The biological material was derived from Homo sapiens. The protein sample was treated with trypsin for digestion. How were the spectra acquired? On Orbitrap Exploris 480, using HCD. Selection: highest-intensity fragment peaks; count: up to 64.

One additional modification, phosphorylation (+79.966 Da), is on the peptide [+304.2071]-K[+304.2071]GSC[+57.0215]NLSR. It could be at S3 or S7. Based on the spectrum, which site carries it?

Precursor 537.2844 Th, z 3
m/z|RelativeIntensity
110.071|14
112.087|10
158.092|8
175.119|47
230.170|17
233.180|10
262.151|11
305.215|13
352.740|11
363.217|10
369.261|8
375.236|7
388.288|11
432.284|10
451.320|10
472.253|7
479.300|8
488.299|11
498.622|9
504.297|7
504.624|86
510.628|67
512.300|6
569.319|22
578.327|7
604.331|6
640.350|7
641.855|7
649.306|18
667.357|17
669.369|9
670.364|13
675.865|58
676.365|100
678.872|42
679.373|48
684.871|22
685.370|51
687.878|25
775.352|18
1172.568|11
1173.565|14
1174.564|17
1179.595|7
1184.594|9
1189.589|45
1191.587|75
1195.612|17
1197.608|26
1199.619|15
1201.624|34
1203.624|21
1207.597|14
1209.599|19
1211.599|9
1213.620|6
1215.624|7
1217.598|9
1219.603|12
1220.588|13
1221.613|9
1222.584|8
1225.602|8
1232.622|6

Checked against y2 at 262.151, y3 at 375.236 and y5 at 649.306: S3 fits, no fit for S7. Position of the modification: S3. Written out: [+304.2071]-K[+304.2071]GS[+79.9663]C[+57.0215]NLSR.

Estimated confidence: near certain, 99%
Ion assignments: {"imm R-NH3": 112.087, "y1-NH3": 158.092, "y1": 175.119, "y2": 262.151, "intact tag": 305.215, "b1++": 369.261, "y3": 375.236, "b3-H3PO4++": 432.284, "y4-NH3": 472.253, "prec-H3PO4+++": 504.624, "b4-H3PO4++": 512.300, "b5-H3PO4++": 569.319, "y5": 649.306, "y7-H3PO4": 775.352, "b5-H2O": 1217.598}